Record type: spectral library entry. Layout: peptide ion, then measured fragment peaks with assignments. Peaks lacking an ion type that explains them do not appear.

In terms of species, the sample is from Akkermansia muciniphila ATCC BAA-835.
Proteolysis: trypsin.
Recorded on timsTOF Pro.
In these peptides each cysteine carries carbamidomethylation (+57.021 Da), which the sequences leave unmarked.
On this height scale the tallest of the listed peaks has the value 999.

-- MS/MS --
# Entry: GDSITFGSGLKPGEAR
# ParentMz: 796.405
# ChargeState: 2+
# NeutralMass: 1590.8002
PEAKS
246.154 / 32 y2; 373.173 / 60 b4; 474.216 / 36 b5; 529.272 / 104 y5; 559.800 / 29 y11^2; 621.291 / 24 b6; 657.364 / 29 y6; 658.362 / 40 y13-NH3^2; 678.307 / 15 b7; 710.379 / 42 y14^2;
914.509 / 22 y9; 971.523 / 17 y10; 1591.799 / 999 p
Match confidence: very high

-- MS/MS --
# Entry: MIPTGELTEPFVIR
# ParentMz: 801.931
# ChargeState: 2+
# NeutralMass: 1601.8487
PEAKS
288.206 / 28 y2; 599.301 / 27 int PTGELT; 614.365 / 25 y5-NH3; 629.290 / 61 b6; 631.400 / 41 y5; 679.867 / 999 y12^2; 760.437 / 67 y6; 861.485 / 151 y7; 974.561 / 39 y8; 1160.620 / 28 y10;
1340.719 / 59 y12-H2O; 1471.808 / 51 y13
Match confidence: very high